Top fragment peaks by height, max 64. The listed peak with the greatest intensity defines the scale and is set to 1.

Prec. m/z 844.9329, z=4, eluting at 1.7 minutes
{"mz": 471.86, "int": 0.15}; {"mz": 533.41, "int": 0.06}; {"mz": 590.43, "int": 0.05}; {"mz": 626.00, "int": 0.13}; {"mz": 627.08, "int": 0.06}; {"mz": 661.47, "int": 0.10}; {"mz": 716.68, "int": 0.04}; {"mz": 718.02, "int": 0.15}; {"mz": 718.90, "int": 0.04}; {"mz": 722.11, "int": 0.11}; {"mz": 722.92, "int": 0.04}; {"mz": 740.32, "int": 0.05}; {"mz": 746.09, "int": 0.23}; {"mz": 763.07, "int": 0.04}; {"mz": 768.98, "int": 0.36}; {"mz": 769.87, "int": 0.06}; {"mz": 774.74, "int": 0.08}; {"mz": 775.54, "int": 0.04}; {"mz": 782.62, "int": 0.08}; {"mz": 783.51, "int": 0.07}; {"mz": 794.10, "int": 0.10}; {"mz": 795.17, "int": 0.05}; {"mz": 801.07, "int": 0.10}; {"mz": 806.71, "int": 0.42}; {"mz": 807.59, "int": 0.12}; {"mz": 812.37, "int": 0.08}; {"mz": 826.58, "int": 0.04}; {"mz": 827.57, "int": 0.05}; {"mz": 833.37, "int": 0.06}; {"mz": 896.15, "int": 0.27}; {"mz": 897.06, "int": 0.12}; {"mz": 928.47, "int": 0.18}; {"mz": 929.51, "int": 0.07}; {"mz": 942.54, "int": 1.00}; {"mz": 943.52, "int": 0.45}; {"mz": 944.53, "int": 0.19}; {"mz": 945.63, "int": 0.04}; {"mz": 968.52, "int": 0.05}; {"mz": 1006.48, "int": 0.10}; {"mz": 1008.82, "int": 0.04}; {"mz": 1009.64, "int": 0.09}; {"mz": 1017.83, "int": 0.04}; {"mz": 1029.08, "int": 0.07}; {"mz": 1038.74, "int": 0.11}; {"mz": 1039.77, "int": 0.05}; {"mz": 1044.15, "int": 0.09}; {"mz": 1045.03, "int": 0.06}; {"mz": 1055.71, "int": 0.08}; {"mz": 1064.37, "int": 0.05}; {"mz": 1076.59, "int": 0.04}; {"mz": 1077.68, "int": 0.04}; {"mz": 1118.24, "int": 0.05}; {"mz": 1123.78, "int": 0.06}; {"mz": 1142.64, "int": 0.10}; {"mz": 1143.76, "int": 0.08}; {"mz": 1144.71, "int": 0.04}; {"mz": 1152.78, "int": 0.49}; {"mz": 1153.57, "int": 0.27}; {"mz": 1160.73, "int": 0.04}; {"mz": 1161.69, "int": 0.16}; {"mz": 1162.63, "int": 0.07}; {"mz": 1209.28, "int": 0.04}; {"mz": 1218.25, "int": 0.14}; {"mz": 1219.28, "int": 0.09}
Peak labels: y8 = 942.54 | y8^2 = 471.86 | y9 +L = 1055.71 | y10 +S = 1142.64 | y14^2 = 794.10 | b11^2 = 626.00 | b12^2 +A = 661.47 | b13^2 +L = 718.02 | b14^2 +E = 782.62 | b16^2 +NL = 896.15 | b19^3 +PEF = 722.11 | b20^2 +A = 1118.24 | b21^2 +S = 1161.69 | b22^2 +L = 1218.25 | b27^3 = 1006.48 | b28^3 +I = 1044.15 | y7-H2O = 827.57 | b21-H2O^2 = 1152.78 | y8 isotope = 943.52 | y10 isotope = 1143.76
Peptide matches: {"HHQTYVNNANAALENLPEFASLPVEE[Methyl]LITK": "45%", "HHQTYVNNANAALENLPEFASLPVE[Methyl]ELITK": "45%"}

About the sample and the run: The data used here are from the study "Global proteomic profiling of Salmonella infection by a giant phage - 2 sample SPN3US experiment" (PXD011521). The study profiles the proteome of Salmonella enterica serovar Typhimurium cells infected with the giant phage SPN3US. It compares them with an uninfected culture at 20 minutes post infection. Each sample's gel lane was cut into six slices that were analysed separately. Enzyme: trypsin. Instrument: LTQ Orbitrap Velos. Fragment masses are of low resolution, good to about 0.5 m/z.